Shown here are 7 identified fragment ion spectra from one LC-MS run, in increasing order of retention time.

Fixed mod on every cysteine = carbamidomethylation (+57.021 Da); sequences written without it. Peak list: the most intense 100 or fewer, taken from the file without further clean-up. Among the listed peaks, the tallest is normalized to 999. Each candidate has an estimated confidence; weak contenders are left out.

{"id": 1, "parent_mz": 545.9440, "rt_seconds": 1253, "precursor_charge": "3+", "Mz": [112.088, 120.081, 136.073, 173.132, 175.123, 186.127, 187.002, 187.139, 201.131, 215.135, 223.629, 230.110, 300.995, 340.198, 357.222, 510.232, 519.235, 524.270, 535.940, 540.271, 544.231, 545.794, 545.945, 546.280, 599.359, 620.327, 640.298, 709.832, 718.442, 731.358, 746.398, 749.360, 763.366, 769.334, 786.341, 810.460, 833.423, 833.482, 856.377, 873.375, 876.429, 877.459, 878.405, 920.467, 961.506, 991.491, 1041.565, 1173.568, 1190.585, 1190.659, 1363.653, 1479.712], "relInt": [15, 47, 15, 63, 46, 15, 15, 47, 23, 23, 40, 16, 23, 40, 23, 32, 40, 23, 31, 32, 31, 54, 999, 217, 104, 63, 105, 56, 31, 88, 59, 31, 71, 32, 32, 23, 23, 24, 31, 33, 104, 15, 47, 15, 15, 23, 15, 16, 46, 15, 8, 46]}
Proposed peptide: SIRLEFSQNDRDR, probable
Mods: none
Interpreted peaks: 112.088: R-NH3 immonium, 120.081: F immonium, 173.132: a2, 223.629: y3++, 340.198: b3-NH3, 357.222: b3, 510.232: y8-H2O++, 519.235: y8++, 540.271: p-NH3+++, 545.945: p+++, 546.280: p+++ 13C, 599.359: b5, 640.298: y10++, 709.832: y11-NH3++, 731.358: b12++, 786.341: y6-NH3, 873.375: y7-NH3, 961.506: b8, 1173.568: b10-NH3, 1190.585: b10

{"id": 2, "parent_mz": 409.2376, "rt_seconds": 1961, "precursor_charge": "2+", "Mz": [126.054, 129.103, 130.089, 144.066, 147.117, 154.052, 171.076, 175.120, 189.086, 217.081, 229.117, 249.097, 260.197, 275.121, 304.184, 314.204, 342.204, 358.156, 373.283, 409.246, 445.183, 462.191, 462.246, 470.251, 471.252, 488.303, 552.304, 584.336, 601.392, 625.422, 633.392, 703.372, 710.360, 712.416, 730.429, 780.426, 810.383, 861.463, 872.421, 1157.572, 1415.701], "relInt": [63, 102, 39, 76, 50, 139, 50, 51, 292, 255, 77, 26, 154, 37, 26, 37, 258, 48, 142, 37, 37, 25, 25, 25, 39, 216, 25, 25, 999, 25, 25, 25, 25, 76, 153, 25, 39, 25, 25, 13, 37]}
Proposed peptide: SEIDLLK, probable
Mods: none
Interpreted peaks: 129.103: y1-H2O, 130.089: y1-NH3, 189.086: a2, 217.081: b2, 229.117: internal-ID, 260.197: y2, 342.204: internal-IDL, 373.283: y3, 488.303: y4, 601.392: y5, 712.416: y6-H2O, 730.429: y6

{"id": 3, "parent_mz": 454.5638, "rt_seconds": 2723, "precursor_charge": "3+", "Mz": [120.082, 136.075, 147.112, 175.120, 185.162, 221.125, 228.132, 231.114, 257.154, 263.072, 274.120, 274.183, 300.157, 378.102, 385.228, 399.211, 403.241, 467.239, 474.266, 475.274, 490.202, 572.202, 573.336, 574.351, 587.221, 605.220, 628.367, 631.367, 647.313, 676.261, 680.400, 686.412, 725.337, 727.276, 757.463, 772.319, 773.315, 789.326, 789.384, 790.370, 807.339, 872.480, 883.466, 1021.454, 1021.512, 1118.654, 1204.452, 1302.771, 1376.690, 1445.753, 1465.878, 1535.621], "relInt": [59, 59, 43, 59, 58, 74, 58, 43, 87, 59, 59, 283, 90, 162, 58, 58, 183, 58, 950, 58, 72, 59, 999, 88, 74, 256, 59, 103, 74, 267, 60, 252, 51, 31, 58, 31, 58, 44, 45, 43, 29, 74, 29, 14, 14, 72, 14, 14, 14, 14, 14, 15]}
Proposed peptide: NLDM[Oxidation]DAIVAEVR, confident
Mods: oxidation on M4
Interpreted peaks: 175.120: y1, 228.132: b2, 274.183: y2, 300.157: internal-DAI, 474.266: y4, 475.274: y4 13C, 490.202: b4, 573.336: y5, 587.221: b5-H2O, 605.220: b5, 676.261: b6, 686.412: y6, 757.463: y7, 772.319: b7-NH3, 872.480: y8

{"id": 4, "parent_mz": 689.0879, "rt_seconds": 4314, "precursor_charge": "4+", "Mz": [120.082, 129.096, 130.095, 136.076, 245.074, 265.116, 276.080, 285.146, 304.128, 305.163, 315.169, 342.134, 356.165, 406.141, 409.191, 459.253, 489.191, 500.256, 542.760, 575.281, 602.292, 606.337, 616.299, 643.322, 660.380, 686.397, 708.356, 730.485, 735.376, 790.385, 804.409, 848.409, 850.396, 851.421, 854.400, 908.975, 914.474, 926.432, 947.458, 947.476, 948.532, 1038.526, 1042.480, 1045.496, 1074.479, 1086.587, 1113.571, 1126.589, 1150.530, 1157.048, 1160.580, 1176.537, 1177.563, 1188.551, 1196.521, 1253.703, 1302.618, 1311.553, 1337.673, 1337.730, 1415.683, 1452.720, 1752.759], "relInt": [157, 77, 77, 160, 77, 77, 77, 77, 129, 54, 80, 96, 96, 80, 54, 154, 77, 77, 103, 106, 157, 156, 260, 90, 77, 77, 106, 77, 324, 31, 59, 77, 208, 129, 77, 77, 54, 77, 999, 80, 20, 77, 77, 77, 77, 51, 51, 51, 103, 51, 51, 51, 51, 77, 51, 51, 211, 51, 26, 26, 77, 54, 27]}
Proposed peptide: KVGEDM[Oxidation]HTIGFAIYEVPDEFVGQR, probable
Mods: oxidation on M6
Species: Cyprinus carpio
Interpreted peaks: 120.082: F immonium, 136.076: Y immonium, 542.760: b10++, 606.337: y5, 616.299: b11++, 708.356: b13++, 735.376: y6, 850.396: y7, 854.400: b15++, 947.458: y8, 1188.551: b21-H2O++, 1302.618: b12, 1415.683: b13

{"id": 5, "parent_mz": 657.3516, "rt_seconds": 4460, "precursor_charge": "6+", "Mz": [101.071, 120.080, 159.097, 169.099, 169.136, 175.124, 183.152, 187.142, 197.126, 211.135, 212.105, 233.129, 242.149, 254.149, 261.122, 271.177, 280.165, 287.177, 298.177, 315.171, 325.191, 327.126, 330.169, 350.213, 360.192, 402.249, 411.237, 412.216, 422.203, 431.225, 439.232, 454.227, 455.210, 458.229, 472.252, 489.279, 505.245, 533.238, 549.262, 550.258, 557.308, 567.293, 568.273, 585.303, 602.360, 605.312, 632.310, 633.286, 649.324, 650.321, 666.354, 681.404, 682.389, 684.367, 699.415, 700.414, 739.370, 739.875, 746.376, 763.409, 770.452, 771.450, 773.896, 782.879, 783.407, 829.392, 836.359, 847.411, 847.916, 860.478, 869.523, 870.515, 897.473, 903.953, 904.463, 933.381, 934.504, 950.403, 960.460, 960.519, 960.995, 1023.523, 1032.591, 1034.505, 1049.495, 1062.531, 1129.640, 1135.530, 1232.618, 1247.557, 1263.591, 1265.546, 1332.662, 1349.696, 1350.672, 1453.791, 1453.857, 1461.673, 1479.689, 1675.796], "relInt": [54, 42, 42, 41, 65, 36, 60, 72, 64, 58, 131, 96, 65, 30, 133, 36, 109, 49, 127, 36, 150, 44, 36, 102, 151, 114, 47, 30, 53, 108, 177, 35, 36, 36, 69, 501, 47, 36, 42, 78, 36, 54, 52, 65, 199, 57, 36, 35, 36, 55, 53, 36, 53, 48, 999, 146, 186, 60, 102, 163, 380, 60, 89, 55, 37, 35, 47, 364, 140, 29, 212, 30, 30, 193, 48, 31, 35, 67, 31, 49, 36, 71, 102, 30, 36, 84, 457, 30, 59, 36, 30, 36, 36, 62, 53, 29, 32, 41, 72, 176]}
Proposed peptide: ITTLGSSHGAHSTVQSEILQPVQNPNLPYVAPISGGLR, probable
Mods: none
Species: Cyprinus carpio
Interpreted peaks: 101.071: Q immonium, 187.142: a2, 197.126: b2-H2O, 212.105: internal-NP, 233.129: internal-PY-CO, 242.149: internal-LQ, 261.122: internal-PY, 271.177: y2-NH3, 298.177: b3-H2O, 350.213: y7++, 360.192: internal-PYV, 402.249: y4, 439.232: internal-PVQN, 454.227: b10-H2O++, 472.252: y5-NH3, 489.279: y5, 585.303: internal-PNLPY, 602.360: y6, 681.404: y7-H2O, 682.389: y7-NH3, 684.367: internal-PNLPYV, 699.415: y7, 700.414: y7 13C, 739.370: b15++, 739.875: b15++ 13C, 770.452: y8, 771.450: y8 13C, 773.896: b16-H2O++, 782.879: b16++, 847.411: b17++, 847.916: b17++ 13C, 869.523: y9, 903.953: b18++, 1032.591: y10, 1062.531: b11, 1129.640: y11, 1232.618: b13-H2O, 1349.696: b14, 1453.791: y14, 1675.796: b17-H2O

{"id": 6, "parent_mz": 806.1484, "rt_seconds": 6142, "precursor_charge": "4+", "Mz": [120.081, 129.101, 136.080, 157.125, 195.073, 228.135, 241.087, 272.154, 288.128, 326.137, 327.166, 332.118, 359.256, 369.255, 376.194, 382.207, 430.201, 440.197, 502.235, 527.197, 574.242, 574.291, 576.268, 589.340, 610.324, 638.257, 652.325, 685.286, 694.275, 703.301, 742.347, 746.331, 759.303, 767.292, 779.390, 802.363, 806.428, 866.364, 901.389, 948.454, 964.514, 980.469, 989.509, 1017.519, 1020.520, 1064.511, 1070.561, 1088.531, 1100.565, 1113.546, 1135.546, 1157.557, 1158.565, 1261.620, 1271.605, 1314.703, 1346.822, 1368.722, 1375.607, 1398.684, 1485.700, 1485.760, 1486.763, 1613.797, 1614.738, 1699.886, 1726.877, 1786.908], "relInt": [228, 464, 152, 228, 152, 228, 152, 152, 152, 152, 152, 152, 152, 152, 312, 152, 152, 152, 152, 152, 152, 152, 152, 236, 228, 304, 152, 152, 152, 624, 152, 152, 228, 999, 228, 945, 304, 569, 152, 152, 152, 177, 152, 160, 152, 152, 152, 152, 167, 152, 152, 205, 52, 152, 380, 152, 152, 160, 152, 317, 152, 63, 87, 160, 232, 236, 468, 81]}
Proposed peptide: [Gln->pyro-Glu]-QIFEEEIRELQSQIKDTSVVVEM[Oxidation]DNSR, probable
Mods: cyclisation to pyroglutamate on the N-terminus and oxidation on M23
Interpreted peaks: 120.081: F immonium, 376.194: y3, 576.268: y10++, 638.257: y5, 703.301: y6-CH4SO, 767.292: y6, 866.364: y7, 1064.511: y9, 1088.531: y19-H2O++, 1157.557: b9, 1158.565: b9 13C, 1398.684: b11, 1485.700: b12, 1613.797: b13, 1726.877: b14

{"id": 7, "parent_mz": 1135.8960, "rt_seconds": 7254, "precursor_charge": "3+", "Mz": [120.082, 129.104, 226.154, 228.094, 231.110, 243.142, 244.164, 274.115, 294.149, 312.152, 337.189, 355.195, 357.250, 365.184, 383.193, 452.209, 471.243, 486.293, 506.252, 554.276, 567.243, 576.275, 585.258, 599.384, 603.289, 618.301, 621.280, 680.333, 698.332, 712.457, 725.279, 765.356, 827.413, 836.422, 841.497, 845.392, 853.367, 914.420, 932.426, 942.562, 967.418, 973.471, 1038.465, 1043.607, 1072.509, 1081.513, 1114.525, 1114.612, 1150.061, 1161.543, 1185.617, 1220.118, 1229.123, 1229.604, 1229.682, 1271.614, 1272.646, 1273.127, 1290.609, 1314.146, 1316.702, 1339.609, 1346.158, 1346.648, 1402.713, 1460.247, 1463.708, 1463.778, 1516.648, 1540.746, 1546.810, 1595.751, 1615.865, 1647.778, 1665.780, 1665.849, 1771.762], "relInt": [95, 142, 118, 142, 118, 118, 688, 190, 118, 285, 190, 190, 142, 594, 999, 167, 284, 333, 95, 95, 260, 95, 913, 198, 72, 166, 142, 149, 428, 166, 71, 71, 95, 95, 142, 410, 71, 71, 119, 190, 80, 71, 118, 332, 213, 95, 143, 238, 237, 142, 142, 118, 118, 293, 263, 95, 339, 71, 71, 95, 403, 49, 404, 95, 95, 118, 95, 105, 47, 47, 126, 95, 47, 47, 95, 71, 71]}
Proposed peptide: QISASDLFSSAAFGGKDLM[Oxidation]FSDATTELIELPK, confident
Mods: oxidation on M19
Interpreted peaks: 120.082: F immonium, 129.104: y1-H2O, 244.164: y2, 312.152: b3-NH3, 357.250: y3, 383.193: b4-NH3, 486.293: y4, 585.258: b6-NH3, 599.384: y5, 698.332: b7-NH3, 712.457: y6, 841.497: y7, 845.392: b8-NH3, 932.426: b9-NH3, 942.562: y8, 1043.607: y9, 1150.061: y21++, 1161.543: b12-NH3, 1185.617: y22++, 1220.118: y23-H2O++, 1229.123: y23++, 1229.682: y11, 1272.646: y24++, 1316.702: y12, 1346.158: y25++, 1346.648: y25++ 13C, 1402.713: y26++, 1460.247: y27++, 1463.778: y13, 1546.810: y14-CH4SO, 1665.780: b17-NH3

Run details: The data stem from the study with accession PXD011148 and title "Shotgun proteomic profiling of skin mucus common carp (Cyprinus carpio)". The analysed material came from Cyprinus carpio. Conditions of this sample: material: skin mucus; treatment: non-exposed control; group: non-exposed control. The protease used was trypsin. The mass spectrometer used for acquisition was TripleTOF 5600.